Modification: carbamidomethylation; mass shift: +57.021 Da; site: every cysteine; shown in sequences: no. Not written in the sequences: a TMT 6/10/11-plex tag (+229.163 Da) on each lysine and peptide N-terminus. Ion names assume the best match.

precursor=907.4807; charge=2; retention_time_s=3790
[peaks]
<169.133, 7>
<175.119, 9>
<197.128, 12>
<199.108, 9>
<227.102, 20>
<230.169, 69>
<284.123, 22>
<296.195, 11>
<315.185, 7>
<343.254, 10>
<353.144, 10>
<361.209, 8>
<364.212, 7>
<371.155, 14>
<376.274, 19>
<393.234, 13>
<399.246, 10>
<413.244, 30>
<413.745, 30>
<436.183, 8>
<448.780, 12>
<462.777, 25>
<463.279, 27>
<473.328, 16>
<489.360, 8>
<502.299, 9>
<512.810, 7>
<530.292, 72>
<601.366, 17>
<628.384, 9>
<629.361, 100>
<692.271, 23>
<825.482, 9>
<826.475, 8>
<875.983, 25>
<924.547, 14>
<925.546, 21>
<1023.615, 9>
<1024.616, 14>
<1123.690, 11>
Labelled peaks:
| m/z | ion |
|---|---|
| 230.169 | cleaved tag |
| 284.123 | PEG internal |
| 296.195 | VPV internal |
| 371.155 | PEGS internal |
| 393.234 | b1 |
| 502.299 | a2 |
| 530.292 | b2 |
| 601.366 | a3 |
| 629.361 | b3 |
| 692.271 | y7 |
| 825.482 | b5 |
| 924.547 | b6 |
| 1023.615 | b7 |
Suggested sequence: YHVPVVVVPEGSTSD
Match probability: 0.99
Mods: only the fixed ones
Calculated mass: 1812.9461 Da
Mass error: +0.4 ppm
Bond coverage: 7 of 14
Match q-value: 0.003
Taxon: Mus musculus
Peptide ends: one end was not made by the enzyme
Order not fixed by the main ion series: P4-V5, P9-D15

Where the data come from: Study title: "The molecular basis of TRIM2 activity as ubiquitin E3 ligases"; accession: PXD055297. Organisms in this study: Homo sapiens and Mus musculus. Sample conditions: method: TMT isobaric labelling, high pH reversed-phase fractionation, nanoLC-MS/MS DDA; fraction: fraction 11. Peptides were generated by digestion with trypsin. Method used for fragmentation: HCD.